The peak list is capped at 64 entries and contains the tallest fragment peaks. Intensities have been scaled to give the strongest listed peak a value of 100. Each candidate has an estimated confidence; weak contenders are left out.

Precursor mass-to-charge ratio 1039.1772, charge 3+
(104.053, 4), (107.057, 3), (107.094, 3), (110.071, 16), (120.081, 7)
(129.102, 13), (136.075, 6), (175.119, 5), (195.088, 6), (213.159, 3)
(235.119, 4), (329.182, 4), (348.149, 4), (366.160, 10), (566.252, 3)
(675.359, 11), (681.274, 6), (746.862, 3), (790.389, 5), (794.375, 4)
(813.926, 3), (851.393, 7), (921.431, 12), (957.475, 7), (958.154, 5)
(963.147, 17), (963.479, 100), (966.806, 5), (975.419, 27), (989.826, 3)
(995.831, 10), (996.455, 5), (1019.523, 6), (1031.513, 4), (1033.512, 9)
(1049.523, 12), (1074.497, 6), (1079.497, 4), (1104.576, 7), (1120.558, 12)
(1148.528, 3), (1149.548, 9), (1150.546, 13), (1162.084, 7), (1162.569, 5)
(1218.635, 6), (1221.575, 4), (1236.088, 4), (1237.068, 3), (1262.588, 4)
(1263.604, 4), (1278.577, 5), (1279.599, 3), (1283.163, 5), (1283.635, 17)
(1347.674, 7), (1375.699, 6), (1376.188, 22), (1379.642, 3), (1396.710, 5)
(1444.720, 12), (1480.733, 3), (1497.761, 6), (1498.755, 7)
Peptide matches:
* MPHGEELDAVTFYKTLYAKMDQLGMAR (90%)
Formula: C138H215N35O41S3 | Calculated mass: 3114.4977 Da | Bonds covered: 13 of 26 | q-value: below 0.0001 | From protein: FeS assembly ATPase SufC (Amuc_0487, B2UNV5) | Observed mass: 3114.510 Da | Order not shown by the fragments: M1-P2, G4-E6, L7-V10, T11-K14, Q22-A26
Ion assignments:
(104.053, 4) [imm(M)], (107.057, 3) [n/a], (107.094, 3) [n/a], (110.071, 16) [imm(H)], (120.081, 7) [imm(F)]
(129.102, 13) [n/a], (136.075, 6) [imm(Y)], (175.119, 5) [y1], (195.088, 6) [n/a], (213.159, 3) [n/a]
(235.119, 4) [n/a], (329.182, 4) [n/a], (348.149, 4) [b3-H2O], (366.160, 10) [b3], (566.252, 3) [n/a]
(675.359, 11) [y6], (681.274, 6) [b6], (746.862, 3) [n/a], (790.389, 5) [y7], (794.375, 4) [n/a]
(813.926, 3) [n/a], (851.393, 7) [b15-H2O++], (921.431, 12) [y8], (957.475, 7) [n/a], (958.154, 5) [n/a]
(963.147, 17) [y25+++], (963.479, 100) [n/a], (966.806, 5) [n/a], (975.419, 27) [n/a], (989.826, 3) [n/a]
(995.831, 10) [n/a], (996.455, 5) [n/a], (1019.523, 6) [n/a], (1031.513, 4) [y9-H2O], (1033.512, 9) [precursor-NH3+++]
(1049.523, 12) [y9], (1074.497, 6) [n/a], (1079.497, 4) [b10], (1104.576, 7) [n/a], (1120.558, 12) [y10]
(1148.528, 3) [n/a], (1149.548, 9) [n/a], (1150.546, 13) [n/a], (1162.084, 7) [n/a], (1162.569, 5) [n/a]
(1218.635, 6) [n/a], (1221.575, 4) [n/a], (1236.088, 4) [n/a], (1237.068, 3) [n/a], (1262.588, 4) [n/a]
(1263.604, 4) [n/a], (1278.577, 5) [n/a], (1279.599, 3) [n/a], (1283.163, 5) [n/a], (1283.635, 17) [y11]
(1347.674, 7) [n/a], (1375.699, 6) [y24++], (1376.188, 22) [n/a], (1379.642, 3) [n/a], (1396.710, 5) [y12]
(1444.720, 12) [n/a], (1480.733, 3) [y13-NH3], (1497.761, 6) [y13], (1498.755, 7) [y13 M+1]

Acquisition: Sample source (organism): Akkermansia muciniphila ATCC BAA-835. Proteolysis: trypsin. Fragmentation: HCD; instrument: Orbitrap Exploris 480.